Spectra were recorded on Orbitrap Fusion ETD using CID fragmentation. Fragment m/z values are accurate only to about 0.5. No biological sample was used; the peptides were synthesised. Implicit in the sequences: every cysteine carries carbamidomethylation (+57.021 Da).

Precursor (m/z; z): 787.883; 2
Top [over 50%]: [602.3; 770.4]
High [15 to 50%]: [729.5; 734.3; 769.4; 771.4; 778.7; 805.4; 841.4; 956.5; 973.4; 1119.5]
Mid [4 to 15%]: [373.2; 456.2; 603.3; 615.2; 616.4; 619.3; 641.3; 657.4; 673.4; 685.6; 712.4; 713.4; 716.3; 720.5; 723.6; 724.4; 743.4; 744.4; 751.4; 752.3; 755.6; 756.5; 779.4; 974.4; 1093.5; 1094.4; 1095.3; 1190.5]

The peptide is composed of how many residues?
A total of 16 residues.

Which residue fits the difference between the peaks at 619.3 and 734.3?
Delta = 115.0; match: aspartate (D) (residue mass 115.0).

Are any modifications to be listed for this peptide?
Negative.

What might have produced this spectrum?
{"GAQQAYDAPAPSRGSV": "99%"}

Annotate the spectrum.
770.4: y8; 602.3: y6; 778.7: precursor-18(2+); 973.4: b10; 805.4: b8; 841.4: y9; 956.5: y10; 771.4: y8 M+1; 1119.5: y11; 729.5: b15(2+); 734.3: b7; 1190.5: y12; 456.2: b5; 619.3: b6; 716.3: b7-18; 974.4: b10 M+1; 603.3: y6 M+1; 752.3: y8-18; 657.4: b13(2+); 673.4: y7

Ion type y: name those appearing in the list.
y6, y7, y8, y9, y10, y11 and y12.

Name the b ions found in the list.
b5, b6, b7, b8, b10, b13 and b15.